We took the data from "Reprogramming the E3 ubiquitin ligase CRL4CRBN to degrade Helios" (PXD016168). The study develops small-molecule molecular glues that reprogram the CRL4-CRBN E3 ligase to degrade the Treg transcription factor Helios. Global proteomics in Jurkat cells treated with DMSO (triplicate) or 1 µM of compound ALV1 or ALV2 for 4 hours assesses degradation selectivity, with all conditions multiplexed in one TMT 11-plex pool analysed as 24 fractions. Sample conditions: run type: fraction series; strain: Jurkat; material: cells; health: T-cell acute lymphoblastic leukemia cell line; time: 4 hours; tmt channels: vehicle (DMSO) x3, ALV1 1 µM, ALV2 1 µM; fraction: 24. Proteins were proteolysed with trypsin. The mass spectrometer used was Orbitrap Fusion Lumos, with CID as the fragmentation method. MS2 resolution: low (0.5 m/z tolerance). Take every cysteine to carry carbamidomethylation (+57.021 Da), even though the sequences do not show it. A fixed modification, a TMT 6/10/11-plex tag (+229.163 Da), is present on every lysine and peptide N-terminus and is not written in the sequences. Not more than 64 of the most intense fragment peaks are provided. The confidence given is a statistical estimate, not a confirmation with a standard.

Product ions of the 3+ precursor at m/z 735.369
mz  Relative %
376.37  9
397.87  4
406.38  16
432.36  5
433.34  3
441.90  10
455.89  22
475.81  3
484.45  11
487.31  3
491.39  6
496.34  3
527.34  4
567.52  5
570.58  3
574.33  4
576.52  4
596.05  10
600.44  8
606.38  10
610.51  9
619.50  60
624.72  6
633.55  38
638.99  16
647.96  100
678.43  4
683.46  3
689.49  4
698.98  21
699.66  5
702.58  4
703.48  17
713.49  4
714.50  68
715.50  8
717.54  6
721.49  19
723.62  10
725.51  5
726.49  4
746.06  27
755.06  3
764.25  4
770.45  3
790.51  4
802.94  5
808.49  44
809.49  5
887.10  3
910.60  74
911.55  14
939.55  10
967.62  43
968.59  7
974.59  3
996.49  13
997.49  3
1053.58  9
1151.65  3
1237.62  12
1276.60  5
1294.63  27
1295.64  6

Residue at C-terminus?
K = lysine.

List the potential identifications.
TTPANPVGPSGGMSDDDK
Assignment confidence: firm, 99%
Also possible: none

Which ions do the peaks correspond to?
y1 = 376.37 | y2 = 491.39 | y3 = 606.38 | y4 = 721.49 | y5 = 808.49 | y6 = 939.55 | y7 = 996.49 | y8 = 1053.58 | y8²⁺ = 527.34 | y10 = 1237.62 | y10²⁺ = 619.50 | y11 = 1294.63 | y11²⁺ = 647.96 | y13²⁺ = 746.06 | y14²⁺ = 802.94 | y16²⁺ = 887.10 | b2 = 432.36 | b4 = 600.44 | b5 = 714.50 | b6²⁺ = 406.38 | b7 = 910.60 | b7²⁺ = 455.89 | b8 = 967.62 | b8²⁺ = 484.45 | b10 = 1151.65 | b10²⁺ = 576.52 | b12²⁺ = 633.55 | b13²⁺ = 698.98 | y4-H2O = 703.48 | y5-H2O = 790.51 | y10-H2O²⁺ = 610.51 | y11-H2O = 1276.60 | y11-H2O²⁺ = 638.99 | b10-H2O²⁺ = 567.52 | b11-H2O²⁺ = 596.05 | b5 M+1 = 715.50 | y5 M+1 = 809.49 | b7 M+1 = 911.55 | b8 M+1 = 968.59 | y7 M+1 = 997.49 | y11 M+1 = 1295.64